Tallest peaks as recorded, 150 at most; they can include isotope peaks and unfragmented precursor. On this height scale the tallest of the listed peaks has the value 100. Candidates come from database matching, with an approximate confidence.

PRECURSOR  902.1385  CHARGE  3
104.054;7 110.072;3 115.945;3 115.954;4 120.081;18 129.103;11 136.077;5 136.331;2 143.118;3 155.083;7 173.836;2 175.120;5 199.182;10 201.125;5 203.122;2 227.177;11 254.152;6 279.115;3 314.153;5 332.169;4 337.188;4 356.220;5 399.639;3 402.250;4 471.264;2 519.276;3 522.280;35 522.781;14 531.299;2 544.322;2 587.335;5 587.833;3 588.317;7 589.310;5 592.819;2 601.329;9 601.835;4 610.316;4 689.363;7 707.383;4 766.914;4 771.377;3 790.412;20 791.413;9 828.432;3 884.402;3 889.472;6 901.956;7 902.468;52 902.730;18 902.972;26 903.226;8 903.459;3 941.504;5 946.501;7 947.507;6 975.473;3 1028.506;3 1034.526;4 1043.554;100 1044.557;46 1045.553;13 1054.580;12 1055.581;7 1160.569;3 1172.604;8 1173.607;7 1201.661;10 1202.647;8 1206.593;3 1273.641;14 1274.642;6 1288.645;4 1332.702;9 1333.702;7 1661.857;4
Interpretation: ILEVDKENLFMVTEPGVTTGEVQR
Posterior probability: 0.99
Competing matches: none in contention
Modifications: none | Formula: C118H194N30O40S | Theoretical neutral mass: 2703.3789 Da | Error: +5.4 ppm | Share of listed intensity explained: 68% | Bond coverage: 17 of 23 | From protein: Glycolate oxidase (SAMN02745218_00504, A0A1M4ULP1) | Precursor neutral mass: 2703.394 Da | Residues the ladder does not order: V4-N8, V22-Q23
Peaks accounted for:
104.054  imm(M)
120.081  imm(F)
155.083  int(PG)
175.120  y1
199.182  a2
201.125  int(VT)
227.177  b2
254.152  int(PGV)
314.153  int(MVT-H2O)
332.169  int(MVT)
356.220  b3
402.250  y3
519.276  b9-NH3 2+
522.280  y10 2+
522.781  y10 2+ iso1
531.299  y4
588.317  y5
592.819  b10-NH3 2+
601.329  b10 2+
601.835  b10 2+ iso1
689.363  y6
707.383  b12-H2O 2+
766.914  b13 2+
790.412  y7
791.413  y7 iso1
889.472  y8
941.504  b8
946.501  y9
947.507  y9 iso1
1043.554  y10
1044.557  y10 iso1
1045.553  y10 iso2
1054.580  b9
1055.581  b9 iso1
1172.604  y11
1173.607  y11 iso1
1201.661  b10
1273.641  y12
1274.642  y12 iso1
1332.702  b11
1333.702  b11 iso1
1661.857  b14

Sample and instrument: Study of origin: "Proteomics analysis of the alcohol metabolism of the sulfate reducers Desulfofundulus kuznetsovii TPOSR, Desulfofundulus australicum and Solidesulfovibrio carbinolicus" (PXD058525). The sample: material: cells; genotype: wild type; treatment: electron donor: methanol; dose: 20 mM; medium: sulfate basal medium with cobalt and vitamin B12; time: mid-exponential phase. Digested with trypsin. Instrument: Orbitrap Exploris 480; fragmentation: HCD.